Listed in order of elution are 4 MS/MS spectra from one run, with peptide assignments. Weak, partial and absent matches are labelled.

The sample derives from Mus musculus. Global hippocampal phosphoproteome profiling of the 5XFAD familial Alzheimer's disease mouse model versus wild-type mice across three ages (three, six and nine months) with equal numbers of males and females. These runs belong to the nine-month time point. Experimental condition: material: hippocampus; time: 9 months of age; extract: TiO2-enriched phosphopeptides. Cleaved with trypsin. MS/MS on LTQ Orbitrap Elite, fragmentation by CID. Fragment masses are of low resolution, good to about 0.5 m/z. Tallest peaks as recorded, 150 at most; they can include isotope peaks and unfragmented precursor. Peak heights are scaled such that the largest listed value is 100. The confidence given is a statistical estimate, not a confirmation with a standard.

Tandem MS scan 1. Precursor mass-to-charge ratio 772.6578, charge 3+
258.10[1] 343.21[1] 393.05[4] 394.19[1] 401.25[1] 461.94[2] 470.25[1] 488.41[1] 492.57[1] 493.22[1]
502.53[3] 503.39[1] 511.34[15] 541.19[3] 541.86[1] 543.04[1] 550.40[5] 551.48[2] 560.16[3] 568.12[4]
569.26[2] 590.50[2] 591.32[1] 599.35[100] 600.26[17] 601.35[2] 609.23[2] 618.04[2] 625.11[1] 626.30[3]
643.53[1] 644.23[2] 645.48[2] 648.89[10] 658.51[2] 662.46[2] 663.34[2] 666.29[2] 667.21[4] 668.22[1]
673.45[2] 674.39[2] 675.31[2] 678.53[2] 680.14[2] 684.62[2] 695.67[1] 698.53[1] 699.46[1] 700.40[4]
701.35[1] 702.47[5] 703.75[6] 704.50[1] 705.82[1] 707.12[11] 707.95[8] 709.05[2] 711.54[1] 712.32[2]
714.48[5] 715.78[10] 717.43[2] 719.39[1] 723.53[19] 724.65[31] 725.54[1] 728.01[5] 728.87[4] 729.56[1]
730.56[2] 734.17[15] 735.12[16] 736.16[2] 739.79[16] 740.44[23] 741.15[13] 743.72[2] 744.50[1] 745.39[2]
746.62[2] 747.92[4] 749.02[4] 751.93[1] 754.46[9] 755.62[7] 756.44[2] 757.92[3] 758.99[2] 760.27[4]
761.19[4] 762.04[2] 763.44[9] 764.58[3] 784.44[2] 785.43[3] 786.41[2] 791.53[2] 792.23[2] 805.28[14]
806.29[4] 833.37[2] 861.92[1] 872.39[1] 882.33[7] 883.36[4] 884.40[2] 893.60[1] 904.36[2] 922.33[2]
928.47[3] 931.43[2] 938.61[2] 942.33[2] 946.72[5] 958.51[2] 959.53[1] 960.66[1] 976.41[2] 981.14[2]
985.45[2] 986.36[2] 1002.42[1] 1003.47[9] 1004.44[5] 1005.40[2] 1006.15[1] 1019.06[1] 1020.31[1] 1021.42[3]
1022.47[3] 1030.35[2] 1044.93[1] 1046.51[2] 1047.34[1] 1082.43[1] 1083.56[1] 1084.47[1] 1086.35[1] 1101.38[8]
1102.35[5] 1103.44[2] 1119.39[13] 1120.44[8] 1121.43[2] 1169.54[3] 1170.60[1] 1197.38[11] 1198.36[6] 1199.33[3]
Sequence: EKS(ph)PPDQSAVPNT(ph)PPST(ph)PVK
P(correct): 65%
Could also be: EKS(ph)PPDQSAVPNT(ph)PPS(ph)TPVK, 30%
The doubt is over which residue is modified.
Ions assigned for the leading candidate:
  511.34 b10-98^2
  599.35 y10^2
  648.89 y11^2
  707.12 b13-98^2
  734.17 b6
  805.28 y7
  806.29 y7 iso1
  986.36 y8
  1021.42 b10-98
  1101.38 b10-18
  1119.39 b10
  1120.44 b10 iso1
  1197.38 y10
  1198.36 y10 iso1

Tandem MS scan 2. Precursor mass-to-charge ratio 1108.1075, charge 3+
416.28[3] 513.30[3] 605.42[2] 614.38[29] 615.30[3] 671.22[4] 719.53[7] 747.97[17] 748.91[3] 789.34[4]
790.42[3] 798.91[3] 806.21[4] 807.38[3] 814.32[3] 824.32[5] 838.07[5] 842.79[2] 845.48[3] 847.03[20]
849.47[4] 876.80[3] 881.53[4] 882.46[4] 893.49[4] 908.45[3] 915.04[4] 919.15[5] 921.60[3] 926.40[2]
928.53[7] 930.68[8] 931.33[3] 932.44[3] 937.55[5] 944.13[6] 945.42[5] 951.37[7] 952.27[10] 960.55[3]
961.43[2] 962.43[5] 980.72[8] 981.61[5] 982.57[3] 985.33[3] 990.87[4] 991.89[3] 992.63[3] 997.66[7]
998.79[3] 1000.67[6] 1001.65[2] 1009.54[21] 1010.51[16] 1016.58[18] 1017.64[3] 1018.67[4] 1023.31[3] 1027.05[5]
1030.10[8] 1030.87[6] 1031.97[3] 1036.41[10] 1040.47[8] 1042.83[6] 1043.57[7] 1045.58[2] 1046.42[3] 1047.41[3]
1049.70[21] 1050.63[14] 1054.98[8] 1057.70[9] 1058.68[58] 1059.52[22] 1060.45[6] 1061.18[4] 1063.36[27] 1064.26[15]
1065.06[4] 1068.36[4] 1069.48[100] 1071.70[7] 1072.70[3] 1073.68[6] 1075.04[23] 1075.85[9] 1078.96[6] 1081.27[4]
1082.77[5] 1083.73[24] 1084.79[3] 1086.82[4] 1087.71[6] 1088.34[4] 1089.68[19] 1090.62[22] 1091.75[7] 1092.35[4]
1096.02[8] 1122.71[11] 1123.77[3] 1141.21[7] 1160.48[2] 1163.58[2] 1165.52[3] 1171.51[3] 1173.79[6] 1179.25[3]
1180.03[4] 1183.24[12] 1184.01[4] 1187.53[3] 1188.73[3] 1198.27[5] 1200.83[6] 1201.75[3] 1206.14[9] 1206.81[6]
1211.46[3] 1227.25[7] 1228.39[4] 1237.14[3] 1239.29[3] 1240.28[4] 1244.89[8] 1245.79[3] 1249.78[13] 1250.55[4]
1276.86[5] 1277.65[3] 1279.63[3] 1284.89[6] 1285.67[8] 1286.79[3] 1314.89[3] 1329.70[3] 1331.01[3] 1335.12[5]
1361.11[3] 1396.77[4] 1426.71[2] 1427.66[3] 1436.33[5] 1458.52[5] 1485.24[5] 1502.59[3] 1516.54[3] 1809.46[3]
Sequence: TDSFSNTASS(ph)PDATS(ph)PTGPLPSDQHQEDSGK at M+1
P(correct): 75%
Could also be: TDSFSNTAS(ph)SPDATS(ph)PTGPLPSDQHQEDSGK at M+1, 15%
The doubt is over which residue is modified.
Ions assigned for the leading candidate:
  614.38 y11^2
  747.97 y14^2
  824.32 b8
  847.03 y16^2
  928.53 y8
  930.68 y17^2
  1016.58 y19^2
  1043.57 y9
  1075.04 precursor-98^3
  1122.71 y21^2
  1206.14 y22^2
  1249.78 y23^2

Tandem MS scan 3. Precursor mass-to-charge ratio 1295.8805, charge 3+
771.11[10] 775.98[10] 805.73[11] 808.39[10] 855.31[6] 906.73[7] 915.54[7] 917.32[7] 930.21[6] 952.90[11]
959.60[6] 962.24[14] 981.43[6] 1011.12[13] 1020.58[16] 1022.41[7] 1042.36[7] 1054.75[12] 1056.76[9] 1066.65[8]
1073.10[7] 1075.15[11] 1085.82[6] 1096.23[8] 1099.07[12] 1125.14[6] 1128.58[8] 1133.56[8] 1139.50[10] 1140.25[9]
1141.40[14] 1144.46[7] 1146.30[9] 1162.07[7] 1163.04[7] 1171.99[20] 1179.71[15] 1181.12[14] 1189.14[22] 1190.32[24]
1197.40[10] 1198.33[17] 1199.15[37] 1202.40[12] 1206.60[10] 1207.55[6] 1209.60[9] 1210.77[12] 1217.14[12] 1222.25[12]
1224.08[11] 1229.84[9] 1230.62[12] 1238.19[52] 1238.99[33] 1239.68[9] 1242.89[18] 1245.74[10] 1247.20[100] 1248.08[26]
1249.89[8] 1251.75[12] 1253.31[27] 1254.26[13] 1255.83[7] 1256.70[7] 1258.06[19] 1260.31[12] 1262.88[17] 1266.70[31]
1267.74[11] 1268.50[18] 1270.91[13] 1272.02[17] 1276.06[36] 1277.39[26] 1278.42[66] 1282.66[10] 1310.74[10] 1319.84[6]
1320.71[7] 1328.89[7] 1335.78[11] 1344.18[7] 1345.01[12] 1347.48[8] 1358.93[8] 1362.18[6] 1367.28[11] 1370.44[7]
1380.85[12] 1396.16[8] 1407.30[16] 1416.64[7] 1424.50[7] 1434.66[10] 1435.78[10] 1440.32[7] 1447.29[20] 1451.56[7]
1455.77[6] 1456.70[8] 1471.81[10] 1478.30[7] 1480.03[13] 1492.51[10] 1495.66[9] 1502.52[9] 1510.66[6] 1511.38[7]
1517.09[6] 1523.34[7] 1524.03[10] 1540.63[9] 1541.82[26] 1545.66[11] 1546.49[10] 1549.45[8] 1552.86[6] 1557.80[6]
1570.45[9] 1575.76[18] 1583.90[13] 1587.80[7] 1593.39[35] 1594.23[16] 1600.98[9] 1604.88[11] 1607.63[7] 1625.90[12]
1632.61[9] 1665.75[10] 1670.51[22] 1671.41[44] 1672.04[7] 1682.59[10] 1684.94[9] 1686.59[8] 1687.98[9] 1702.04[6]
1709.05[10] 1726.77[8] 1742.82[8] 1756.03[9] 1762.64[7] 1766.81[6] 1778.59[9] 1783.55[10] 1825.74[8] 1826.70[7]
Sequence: S(ph)MSEDAGPQESNPSADDFTSESTSDVLNTSLETVTR at M+1
P(correct): 15%
Could also be: SMSEDAGPQES(ph)NPSADDFTSESTSDVLNTSLETVTR at M+1, 10%; SMSEDAGPQESNPSADDFTSEST(ph)SDVLNTSLETVTR at M+1, 5%; SMSEDAGPQESNPSADDFTSESTS(ph)DVLNTSLETVTR at M+1, 5%; anything else, 65%
The doubt is over which residue is modified.
Ions assigned for the leading candidate:
  855.31 b8
  1020.58 y9
  1133.56 y10
  1199.15 b11
  1238.19 y23^2
  1434.66 y13
  1435.78 y13 iso1
  1540.63 b29^2 or a15

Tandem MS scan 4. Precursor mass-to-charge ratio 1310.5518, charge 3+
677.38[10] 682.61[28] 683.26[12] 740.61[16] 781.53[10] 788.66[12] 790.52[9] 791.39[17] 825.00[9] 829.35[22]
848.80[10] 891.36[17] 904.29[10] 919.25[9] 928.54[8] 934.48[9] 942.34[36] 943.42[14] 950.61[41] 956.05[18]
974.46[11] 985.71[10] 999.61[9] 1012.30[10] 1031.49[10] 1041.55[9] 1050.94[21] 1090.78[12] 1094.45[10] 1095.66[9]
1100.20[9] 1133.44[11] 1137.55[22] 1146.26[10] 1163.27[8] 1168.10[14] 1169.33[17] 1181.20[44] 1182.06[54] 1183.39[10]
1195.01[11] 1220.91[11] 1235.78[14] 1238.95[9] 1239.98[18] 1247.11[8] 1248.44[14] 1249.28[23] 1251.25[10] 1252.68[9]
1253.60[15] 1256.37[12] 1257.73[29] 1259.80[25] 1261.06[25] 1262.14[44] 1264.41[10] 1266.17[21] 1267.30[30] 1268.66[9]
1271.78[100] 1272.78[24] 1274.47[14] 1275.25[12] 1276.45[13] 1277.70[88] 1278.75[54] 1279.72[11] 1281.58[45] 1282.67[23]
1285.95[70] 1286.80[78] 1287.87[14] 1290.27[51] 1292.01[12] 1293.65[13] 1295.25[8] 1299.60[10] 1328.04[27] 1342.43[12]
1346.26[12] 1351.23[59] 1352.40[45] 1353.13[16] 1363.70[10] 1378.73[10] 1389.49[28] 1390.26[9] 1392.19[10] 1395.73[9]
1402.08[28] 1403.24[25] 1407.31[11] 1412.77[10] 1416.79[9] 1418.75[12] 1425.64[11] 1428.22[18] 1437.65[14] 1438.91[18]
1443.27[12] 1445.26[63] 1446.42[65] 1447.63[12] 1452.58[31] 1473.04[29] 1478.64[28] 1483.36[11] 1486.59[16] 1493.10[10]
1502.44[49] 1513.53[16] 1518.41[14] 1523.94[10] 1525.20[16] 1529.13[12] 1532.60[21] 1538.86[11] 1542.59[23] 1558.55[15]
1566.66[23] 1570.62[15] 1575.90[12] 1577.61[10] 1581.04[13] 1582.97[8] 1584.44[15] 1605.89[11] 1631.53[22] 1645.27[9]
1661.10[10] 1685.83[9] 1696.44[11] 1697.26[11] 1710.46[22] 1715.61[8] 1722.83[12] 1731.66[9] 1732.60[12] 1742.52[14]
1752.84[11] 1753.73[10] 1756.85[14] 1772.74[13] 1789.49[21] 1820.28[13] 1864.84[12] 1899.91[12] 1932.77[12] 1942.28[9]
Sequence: S(ph)QEDEEEISTSPGVSEFVSDAFDTC(cam)SLN(deam)QEDLRK
P(correct): 75%
Could also be: S(ph)QEDEEEISTSPGVSEFVSDAFDTC(cam)SLNQ(deam)EDLRK, 10%; anything else, 15%
Ions assigned for the leading candidate:
  829.35 b7-98
  942.34 b8-98
  943.42 b8-98 iso1
  950.61 y16^2
  1259.80 y22^2
  1277.70 precursor-98^3
  1452.58 b13-17
  1502.44 y27^2
  1631.53 y29^2
  1899.91 y16